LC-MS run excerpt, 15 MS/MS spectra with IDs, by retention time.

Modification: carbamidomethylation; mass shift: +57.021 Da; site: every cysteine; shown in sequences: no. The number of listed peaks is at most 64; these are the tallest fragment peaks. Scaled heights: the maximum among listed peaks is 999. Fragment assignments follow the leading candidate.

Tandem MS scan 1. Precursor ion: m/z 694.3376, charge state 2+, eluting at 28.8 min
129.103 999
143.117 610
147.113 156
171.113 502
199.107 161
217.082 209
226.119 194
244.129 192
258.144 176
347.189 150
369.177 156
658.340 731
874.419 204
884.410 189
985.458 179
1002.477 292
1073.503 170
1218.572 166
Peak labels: 658.34 (y6+); 1002.48 (y9+); 1073.50 (y10+); 244.13 (b2+); 884.41 (b9+); 226.12 (b2-H2O+); 369.18 (b4-NH3+)
Suggested sequence: DKAAEQSPGKDEL
Reliability: 90%
Precursor mass error: -1.5 ppm | Cleavages seen: 5 of 12 | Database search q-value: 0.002

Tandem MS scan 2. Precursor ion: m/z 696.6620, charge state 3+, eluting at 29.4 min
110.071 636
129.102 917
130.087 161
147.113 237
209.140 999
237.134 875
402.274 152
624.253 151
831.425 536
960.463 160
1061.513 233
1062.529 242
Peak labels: 147.11 (y1+); 402.27 (y4+); 831.43 (y9+); 960.46 (y10+); 1061.51 (y11+); 237.13 (b2+); 624.25 (b5+); 129.10 (y1-H2O+); 130.09 (y1-NH3+); 209.14 (a2+); 110.07 (immonium H)
Suggested sequence: HVEEESTSKTEGADADAALK
Reliability: 90%
Precursor mass error: -0.6 ppm | Cleavages seen: 7 of 19 | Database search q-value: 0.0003

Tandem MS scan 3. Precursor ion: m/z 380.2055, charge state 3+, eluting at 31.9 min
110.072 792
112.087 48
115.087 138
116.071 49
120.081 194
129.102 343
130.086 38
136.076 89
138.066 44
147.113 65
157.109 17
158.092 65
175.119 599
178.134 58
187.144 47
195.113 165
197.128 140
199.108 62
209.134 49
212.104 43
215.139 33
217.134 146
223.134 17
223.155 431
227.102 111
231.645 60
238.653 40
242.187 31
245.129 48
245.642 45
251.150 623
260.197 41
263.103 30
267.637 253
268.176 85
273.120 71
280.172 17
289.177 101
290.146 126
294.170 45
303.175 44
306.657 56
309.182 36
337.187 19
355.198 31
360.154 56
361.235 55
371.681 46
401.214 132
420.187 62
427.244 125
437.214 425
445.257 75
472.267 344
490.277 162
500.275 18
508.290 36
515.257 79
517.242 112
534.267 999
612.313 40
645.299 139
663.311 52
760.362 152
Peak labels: 175.12 (y1+); 290.15 (y2+); 437.21 (y3+); 534.27 (y4+); 267.64 (y4++); 663.31 (y5+); 760.36 (y6+); 251.15 (b2+); 238.65 (b4++); 303.18 (b5++); 157.11 (y1-H2O+); 158.09 (y1-NH3+); 273.12 (y2-NH3+); 420.19 (y3-NH3+); 517.24 (y4-NH3+); 645.30 (y5-H2O+); 371.68 (y6-H2O++); 361.24 (b3-H2O+); 294.17 (b5-H2O++); 223.16 (a2+); 199.11 (int PE-CO); 217.13 (int PF-CO); 227.10 (int PE); 242.19 (int LK); 245.13 (int PF); 263.10 (int FD); 337.19 (int KPE-H2O); 355.20 (int KPE); 360.15 (int PFD); 110.07 (immonium H); 112.09 (immonium R-NH3); 120.08 (immonium F)
Suggested sequence: HLKPEPFDR
Reliability: 99%
Precursor mass error: +1.4 ppm | Cleavages seen: 7 of 8 | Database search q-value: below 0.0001

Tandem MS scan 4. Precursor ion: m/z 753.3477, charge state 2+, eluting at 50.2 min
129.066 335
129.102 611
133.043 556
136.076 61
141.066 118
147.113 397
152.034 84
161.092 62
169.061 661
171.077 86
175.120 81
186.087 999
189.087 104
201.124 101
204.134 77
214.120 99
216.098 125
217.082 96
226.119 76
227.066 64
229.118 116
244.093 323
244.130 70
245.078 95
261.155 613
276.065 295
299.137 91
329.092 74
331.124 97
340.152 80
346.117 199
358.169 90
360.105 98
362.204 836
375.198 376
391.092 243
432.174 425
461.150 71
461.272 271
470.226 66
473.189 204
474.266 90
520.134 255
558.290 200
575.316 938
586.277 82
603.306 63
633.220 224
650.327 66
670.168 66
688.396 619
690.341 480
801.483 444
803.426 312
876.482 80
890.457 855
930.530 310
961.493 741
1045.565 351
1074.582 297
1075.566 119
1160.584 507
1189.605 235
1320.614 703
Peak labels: 147.11 (y1+); 261.16 (y2+); 362.20 (y3+); 461.27 (y4+); 575.32 (y5+); 688.40 (y6+); 801.48 (y7+); 930.53 (y8+); 1045.57 (y9+); 1160.58 (y10+); 1320.61 (y11+); 186.09 (b2+); 346.12 (b3+); 461.15 (b4+); 129.10 (y1-H2O+); 244.13 (y2-NH3+); 558.29 (y5-NH3+); 169.06 (b2-NH3+); 329.09 (b3-NH3+); 201.12 (int VT); 214.12 (int NV); 216.10 (int TN); 217.08 (int DE-CO); 227.07 (int DE-H2O); 245.08 (int DE); 276.07 (int CD); 360.11 (int DDE); 391.09 (int CDD); 473.19 (int DDEL); 520.13 (int CDDE); 133.04 (immonium C(cam))
Suggested sequence: GQCDDELINVTNK
Reliability: 99%
Precursor mass error: -1.3 ppm | Cleavages seen: 11 of 12 | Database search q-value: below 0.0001

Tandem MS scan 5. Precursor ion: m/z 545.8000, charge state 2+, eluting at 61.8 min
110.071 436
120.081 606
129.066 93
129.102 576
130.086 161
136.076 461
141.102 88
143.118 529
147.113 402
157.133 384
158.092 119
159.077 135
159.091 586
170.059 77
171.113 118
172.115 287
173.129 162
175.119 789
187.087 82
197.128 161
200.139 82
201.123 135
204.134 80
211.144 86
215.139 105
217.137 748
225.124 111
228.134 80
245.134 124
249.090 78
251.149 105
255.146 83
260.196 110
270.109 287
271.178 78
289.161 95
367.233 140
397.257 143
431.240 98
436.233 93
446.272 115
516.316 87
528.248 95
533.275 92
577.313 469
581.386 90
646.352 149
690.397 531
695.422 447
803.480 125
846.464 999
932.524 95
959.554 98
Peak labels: 175.12 (y1+); 533.28 (y4+); 646.35 (y5+); 846.46 (y7+); 959.55 (y8+); 245.13 (b2+); 158.09 (y1-NH3+); 217.14 (a2+)
Suggested sequence: MISILTQER
Reliability: 98%
Precursor mass error: +0.2 ppm | Cleavages seen: 5 of 8 | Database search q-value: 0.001

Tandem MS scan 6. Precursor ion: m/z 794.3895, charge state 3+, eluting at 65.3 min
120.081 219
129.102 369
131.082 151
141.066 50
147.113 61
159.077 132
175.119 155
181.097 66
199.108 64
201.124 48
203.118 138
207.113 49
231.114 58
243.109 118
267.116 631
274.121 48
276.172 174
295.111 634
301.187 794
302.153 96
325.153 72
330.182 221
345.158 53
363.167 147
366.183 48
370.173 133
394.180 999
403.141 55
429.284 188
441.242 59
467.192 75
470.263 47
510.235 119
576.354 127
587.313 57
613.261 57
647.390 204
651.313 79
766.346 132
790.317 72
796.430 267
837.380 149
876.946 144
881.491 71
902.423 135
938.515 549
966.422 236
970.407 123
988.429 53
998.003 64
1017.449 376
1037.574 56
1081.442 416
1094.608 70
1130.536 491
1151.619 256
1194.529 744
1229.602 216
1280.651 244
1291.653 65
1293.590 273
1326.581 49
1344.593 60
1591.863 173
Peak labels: 147.11 (y1+); 301.19 (y3+); 429.28 (y4+); 576.35 (y5+); 647.39 (y6+); 881.49 (y8+); 441.24 (y8++); 938.52 (y9+); 1037.57 (y10+); 1094.61 (y11+); 1151.62 (y12+); 1280.65 (y13+); 1591.86 (y16+); 796.43 (y16++); 159.08 (b2+); 790.32 (b8+); 988.43 (b10+); 1344.59 (b14+); 129.10 (y1-H2O+); 141.07 (b2-H2O+); 370.17 (b5-H2O+); 613.26 (b7-NH3+); 970.41 (b10-H2O+); 1326.58 (b14-H2O+); 131.08 (a2+); 363.17 (int GSFA); 366.18 (int FAF); 403.14 (int NQC); 120.08 (immonium F)
Suggested sequence: GTGTANQCPTIEGGVGSFAFKPGK
Reliability: 99%
Precursor mass error: -0.6 ppm | Cleavages seen: 14 of 23 | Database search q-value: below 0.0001
Probably mixed in: M(+15.99)FVLDEADEM(+15.99)LSR [z=2] - 175.12 (y1+); 295.11 (b2+); 394.18 (b3+); 651.31 (y5+); 766.35 (y6+); 837.38 (y7+); 966.42 (y8+); 1194.53 (y10+)

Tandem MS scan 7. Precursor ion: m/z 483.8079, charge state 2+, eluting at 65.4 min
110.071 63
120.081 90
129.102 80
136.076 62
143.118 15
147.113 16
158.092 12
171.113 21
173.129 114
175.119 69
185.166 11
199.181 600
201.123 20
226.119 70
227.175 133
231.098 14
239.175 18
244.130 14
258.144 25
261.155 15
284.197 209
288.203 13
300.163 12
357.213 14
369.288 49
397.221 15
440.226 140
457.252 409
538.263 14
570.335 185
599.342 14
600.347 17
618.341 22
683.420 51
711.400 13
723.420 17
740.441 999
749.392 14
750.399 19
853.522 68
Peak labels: 175.12 (y1+); 457.25 (y4+); 570.34 (y5+); 683.42 (y6+); 740.44 (y7+); 853.52 (y8+); 227.18 (b2+); 284.20 (b3+); 158.09 (y1-NH3+); 440.23 (y4-NH3+); 723.42 (y7-NH3+); 199.18 (a2+); 143.12 (int IG-CO); 171.11 (int IG); 226.12 (int PQ)
Suggested sequence: LIGLLPQGR
Reliability: 99%
Precursor mass error: -1.0 ppm | Cleavages seen: 6 of 8 | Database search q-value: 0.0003

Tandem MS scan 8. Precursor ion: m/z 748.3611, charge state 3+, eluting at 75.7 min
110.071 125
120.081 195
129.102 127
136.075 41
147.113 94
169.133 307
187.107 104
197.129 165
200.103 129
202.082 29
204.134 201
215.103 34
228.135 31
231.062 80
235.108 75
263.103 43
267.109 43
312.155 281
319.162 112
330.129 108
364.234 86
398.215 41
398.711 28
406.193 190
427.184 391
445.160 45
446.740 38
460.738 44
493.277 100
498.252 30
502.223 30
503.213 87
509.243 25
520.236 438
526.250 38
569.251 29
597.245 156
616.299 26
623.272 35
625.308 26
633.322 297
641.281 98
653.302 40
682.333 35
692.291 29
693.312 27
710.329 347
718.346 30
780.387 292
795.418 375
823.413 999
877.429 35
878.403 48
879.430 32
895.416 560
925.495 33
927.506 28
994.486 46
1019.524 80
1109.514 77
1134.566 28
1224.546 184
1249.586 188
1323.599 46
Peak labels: 147.11 (y1+); 204.13 (y2+); 319.16 (y3+); 406.19 (y4+); 520.24 (y5+); 633.32 (y6+); 780.39 (y7+); 895.42 (y8+); 994.49 (y9+); 1109.51 (y10+); 1224.55 (y11+); 1323.60 (y12+); 364.23 (b3+); 493.28 (b4+); 653.30 (b5+); 710.33 (b6+); 823.41 (b7+); 460.74 (b8++); 1019.52 (b9+); 1134.57 (b10+); 1249.59 (b11+); 129.10 (y1-H2O+); 187.11 (y2-NH3+); 502.22 (y5-H2O+); 503.21 (y5-NH3+); 616.30 (y6-NH3+); 625.31 (a5+); 682.33 (a6+); 795.42 (a7+); 169.13 (int PV-CO); 197.13 (int PV); 202.08 (int NS); 215.10 (int VD); 228.14 (int IN); 231.06 (int DD); 235.11 (int DF-CO); 263.10 (int DF); 267.11 (int HE); 312.16 (int PVD); 330.13 (int VDD); 427.18 (int PVDD); 445.16 (int DDVD); 526.25 (int PVDDV); 641.28 (int PVDDVD); 110.07 (immonium H); 120.08 (immonium F)
Suggested sequence: LLHECGLPVDDVDFINSDGK
Reliability: 99%
Precursor mass error: +1.7 ppm | Cleavages seen: 17 of 19 | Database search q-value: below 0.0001

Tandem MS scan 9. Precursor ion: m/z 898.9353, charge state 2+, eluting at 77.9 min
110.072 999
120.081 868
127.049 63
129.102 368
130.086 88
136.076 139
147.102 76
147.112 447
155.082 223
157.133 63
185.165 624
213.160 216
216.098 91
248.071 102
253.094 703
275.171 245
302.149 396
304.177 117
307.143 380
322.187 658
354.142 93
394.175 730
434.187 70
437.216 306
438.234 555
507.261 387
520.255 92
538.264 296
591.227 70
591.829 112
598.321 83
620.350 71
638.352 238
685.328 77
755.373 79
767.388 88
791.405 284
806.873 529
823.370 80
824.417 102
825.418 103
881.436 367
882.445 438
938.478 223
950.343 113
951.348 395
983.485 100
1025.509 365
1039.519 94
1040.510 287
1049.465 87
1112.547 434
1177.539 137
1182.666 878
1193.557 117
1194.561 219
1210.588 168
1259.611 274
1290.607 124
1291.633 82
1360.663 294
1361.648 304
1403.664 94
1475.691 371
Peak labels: 147.11 (y1+); 307.14 (y2+); 394.18 (y3+); 507.26 (y4+); 620.35 (y5+); 791.41 (y7+); 938.48 (y8+); 1025.51 (y9+); 1112.55 (y10+); 1259.61 (y11+); 1360.66 (y12+); 1475.69 (y13+); 806.87 (y14++); 322.19 (b3+); 437.22 (b4+); 538.26 (b5+); 685.33 (b6+); 1177.54 (b11+); 1290.61 (b12+); 129.10 (y1-H2O+); 130.09 (y1-NH3+); 304.18 (b3-H2O+); 520.26 (b5-H2O+); 157.13 (a2+); 248.07 (int SC); 253.09 (int HD); 354.14 (int HDT); 110.07 (immonium H); 120.08 (immonium F)
Suggested sequence: ALHDTFSSFGNILSCK
Reliability: 99%
Precursor mass error: -0.2 ppm | Cleavages seen: 13 of 15 | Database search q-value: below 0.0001
Probably mixed in: VIPGFMCQGGDFTAGNGTGGESIYGAK [z=3] - 213.16 (b2+); 275.17 (y3+); 438.23 (y4+); 638.35 (y6+); 824.42 (y8+); 881.44 (y9+)

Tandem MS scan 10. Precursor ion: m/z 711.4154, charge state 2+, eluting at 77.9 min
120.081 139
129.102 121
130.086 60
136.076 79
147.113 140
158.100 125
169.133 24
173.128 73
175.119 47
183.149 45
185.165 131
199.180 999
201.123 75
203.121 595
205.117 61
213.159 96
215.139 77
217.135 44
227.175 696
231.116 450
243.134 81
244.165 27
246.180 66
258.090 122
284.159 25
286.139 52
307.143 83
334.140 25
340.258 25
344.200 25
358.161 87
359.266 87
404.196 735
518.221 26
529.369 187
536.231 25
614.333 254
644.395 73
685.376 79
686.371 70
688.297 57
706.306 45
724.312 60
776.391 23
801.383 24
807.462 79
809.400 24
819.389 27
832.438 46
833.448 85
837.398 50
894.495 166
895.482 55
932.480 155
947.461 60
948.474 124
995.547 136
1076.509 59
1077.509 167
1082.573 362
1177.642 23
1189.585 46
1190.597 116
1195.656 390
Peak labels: 147.11 (y1+); 246.18 (y2+); 359.27 (y3+); 529.37 (y5+); 644.40 (y6+); 807.46 (y7+); 894.50 (y8+); 995.55 (y9+); 1082.57 (y10+); 1195.66 (y11+); 227.18 (b2+); 340.26 (b3+); 129.10 (y1-H2O+); 130.09 (y1-NH3+); 1177.64 (y11-H2O+); 932.48 (b9-H2O+); 199.18 (a2+); 173.13 (int LS-CO); 185.17 (int IV-CO); 201.12 (int LS); 213.16 (int IV); 286.14 (int DGL); 136.08 (immonium Y)
Suggested sequence: IILSTSYDGLIVK
Reliability: 99%
Precursor mass error: -1.0 ppm | Cleavages seen: 10 of 12 | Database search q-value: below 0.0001
Probably mixed in: MVIEDFAPLPCK [z=2] - 231.12 (b2+); 307.14 (y2+); 344.20 (b3+); 404.20 (y3+); 614.33 (y5+); 832.44 (y7+); 947.46 (y8+); 1076.51 (y9+); 1189.59 (y10+)

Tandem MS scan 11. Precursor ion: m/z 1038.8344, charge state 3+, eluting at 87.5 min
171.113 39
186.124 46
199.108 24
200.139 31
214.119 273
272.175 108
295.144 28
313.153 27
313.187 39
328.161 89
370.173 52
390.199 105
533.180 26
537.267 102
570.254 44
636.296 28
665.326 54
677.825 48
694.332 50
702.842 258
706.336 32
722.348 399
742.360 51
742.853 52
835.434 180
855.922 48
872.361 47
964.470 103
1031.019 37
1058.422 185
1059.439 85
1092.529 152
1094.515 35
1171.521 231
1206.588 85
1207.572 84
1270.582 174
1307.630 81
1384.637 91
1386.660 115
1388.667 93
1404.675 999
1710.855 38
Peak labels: 390.20 (y4+); 537.27 (y5+); 665.33 (y7+); 722.35 (y8+); 835.43 (y9+); 964.47 (y10+); 1092.53 (y12+); 1206.59 (y13+); 1307.63 (y14+); 1404.68 (y15+); 702.84 (y15++); 1058.42 (b10+); 1171.52 (b11+); 1270.58 (b12+); 1384.64 (b13+); 1710.86 (b16+); 1386.66 (y15-H2O+); 694.33 (y15-NH3++); 272.18 (a2+); 171.11 (int IG); 186.12 (int VN-CO); 199.11 (int PT); 214.12 (int VN); 313.15 (int PTN); 313.19 (int VNV); 328.16 (int NVN); 370.17 (int PQGS); 570.25 (int PTNGAE)
Suggested sequence: WIGPQGSDCGIVNVNIPTNGAEIGGAFGGEK
Reliability: 90%
Precursor mass error: -2.0 ppm | Cleavages seen: 14 of 30 | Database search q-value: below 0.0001

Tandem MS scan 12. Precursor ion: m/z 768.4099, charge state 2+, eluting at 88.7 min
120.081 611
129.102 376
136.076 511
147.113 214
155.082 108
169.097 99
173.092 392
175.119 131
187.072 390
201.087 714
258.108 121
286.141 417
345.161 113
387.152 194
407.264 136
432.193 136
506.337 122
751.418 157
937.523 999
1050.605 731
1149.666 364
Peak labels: 147.11 (y1+); 407.26 (y3+); 506.34 (y4+); 751.42 (y6+); 937.52 (y8+); 1050.61 (y9+); 1149.67 (y10+); 201.09 (b2+); 258.11 (b3+); 387.15 (b4+); 129.10 (y1-H2O+); 173.09 (a2+); 187.07 (int EG); 286.14 (int GEV); 345.16 (int VNM); 432.19 (int SVNM); 120.08 (immonium F)
Suggested sequence: AEGEVISVNMVFLK
Reliability: 99%
Precursor mass error: -0.8 ppm | Cleavages seen: 9 of 13 | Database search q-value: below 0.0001

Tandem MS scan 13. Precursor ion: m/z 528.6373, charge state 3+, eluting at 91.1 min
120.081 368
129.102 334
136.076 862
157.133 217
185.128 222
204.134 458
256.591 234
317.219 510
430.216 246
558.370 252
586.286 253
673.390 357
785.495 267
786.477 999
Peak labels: 204.13 (y2+); 317.22 (y3+); 673.39 (y6+); 786.48 (y7+); 185.13 (b2+); 129.10 (y1-H2O+); 157.13 (a2+)
Suggested sequence: IALTDNAVIEQVLGK
Reliability: 90%
Precursor mass error: -1.9 ppm | Cleavages seen: 5 of 14 | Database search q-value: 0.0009

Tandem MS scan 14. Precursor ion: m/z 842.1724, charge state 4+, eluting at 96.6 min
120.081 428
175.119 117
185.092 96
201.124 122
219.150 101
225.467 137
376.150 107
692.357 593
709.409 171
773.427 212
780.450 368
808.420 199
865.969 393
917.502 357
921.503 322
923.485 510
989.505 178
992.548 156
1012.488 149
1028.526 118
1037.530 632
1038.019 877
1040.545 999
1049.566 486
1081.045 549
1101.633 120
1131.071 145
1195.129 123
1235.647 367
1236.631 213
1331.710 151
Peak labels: 175.12 (y1+); 709.41 (y6+); 780.45 (y7+); 917.50 (y8+); 1101.63 (y10+); 1331.71 (y12+); 773.43 (y14++); 865.97 (y16++); 923.49 (y17++); 1037.53 (y19++); 1081.05 (y20++); 1028.53 (y19-H2O++); 219.15 (a2+); 185.09 (int SP); 120.08 (immonium F)
Suggested sequence: FVQDLCTLEVSPMDGQTLTEALHAHGINLR
Reliability: 90%
Precursor mass error: +1.8 ppm | Cleavages seen: 11 of 29 | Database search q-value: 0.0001

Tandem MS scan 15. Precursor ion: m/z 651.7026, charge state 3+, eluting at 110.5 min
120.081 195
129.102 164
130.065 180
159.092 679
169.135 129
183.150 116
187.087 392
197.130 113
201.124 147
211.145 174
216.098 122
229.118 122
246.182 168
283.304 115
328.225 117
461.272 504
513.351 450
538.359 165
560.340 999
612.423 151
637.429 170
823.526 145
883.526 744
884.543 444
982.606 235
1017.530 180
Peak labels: 246.18 (y2+); 461.27 (y4+); 560.34 (y5+); 1017.53 (y9+); 197.13 (b2+); 637.43 (b6+); 129.10 (y1-H2O+); 169.14 (a2+); 183.15 (int PI-CO); 201.12 (int LD-CO); 211.15 (int PI); 216.10 (int SQ); 229.12 (int LD); 328.23 (int ITI); 538.36 (int PITIL); 159.09 (immonium W)
Suggested sequence: VPITILWLDDNIVSQVK
Reliability: 90%
Precursor mass error: -6.3 ppm | Cleavages seen: 6 of 16 | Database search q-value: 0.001

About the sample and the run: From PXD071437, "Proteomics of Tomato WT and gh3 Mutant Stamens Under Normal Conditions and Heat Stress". The biological material was derived from Solanum lycopersicum. Conditions of this sample: strain: Micro-Tom; material: stamens from 10 mm floral buds. Digestion enzyme: trypsin. The measurements were made on Q Exactive.